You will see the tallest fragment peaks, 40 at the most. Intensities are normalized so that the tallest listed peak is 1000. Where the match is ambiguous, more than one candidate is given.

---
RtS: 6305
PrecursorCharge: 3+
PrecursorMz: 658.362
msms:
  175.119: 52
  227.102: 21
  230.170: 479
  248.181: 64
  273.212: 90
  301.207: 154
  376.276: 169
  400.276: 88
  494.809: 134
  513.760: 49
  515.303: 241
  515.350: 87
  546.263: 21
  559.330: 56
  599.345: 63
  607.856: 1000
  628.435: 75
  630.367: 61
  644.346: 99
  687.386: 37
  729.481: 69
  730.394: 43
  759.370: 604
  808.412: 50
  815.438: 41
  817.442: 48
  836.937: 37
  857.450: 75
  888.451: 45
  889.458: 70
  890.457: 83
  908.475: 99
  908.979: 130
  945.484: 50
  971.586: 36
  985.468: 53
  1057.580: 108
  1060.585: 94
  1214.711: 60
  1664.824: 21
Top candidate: [+229.1629]-AVDEDPENQTLRK[+229.1629]
Match probability: 99%
Other contenders: none
Theoretical neutral mass: 1972.0631 Da; Bond coverage: 8 of 12; From protein: Kinesin-associated protein 3 (KIFAP3, Q92845); Observed mass: 1972.064 Da
Explained peaks: 376.276 = y_1; 494.809 = y_6²⁺; 559.330 = y_7²⁺; 1214.711 = y_8; 607.856 = y_8²⁺; 836.937 = y_12²⁺; 301.207 = b_1; 400.276 = b_2; 515.303 = b_3; 644.346 = b_4; 759.370 = b_5; 985.468 = b_7; 515.350 = y_2-NH3; 628.435 = y_3-NH3; 729.481 = y_4-NH3; 971.586 = y_6-NH3; 599.345 = y_8-NH3²⁺; 273.212 = a_1; 227.102 = internal-PE; 230.170 = cleaved tag
Probably mixed in: [+229.1629]-ESLAEEHEGLVGEGQR [z=3] - 175.119 = y_1; 546.263 = y_5; 630.367 = b_4; 815.438 = y_8; 888.451 = b_6

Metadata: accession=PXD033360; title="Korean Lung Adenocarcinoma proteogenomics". organism=Homo sapiens. Sample conditions: material: lung tissue; clinical group: never-smoker lung adenocarcinoma without EGFR or ALK alteration; extract: tryptic peptides, high-pH reversed-phase fraction, global proteome; fraction: 21. Protein digestion was performed with trypsin. Instrument: Q Exactive (fragmentation by HCD).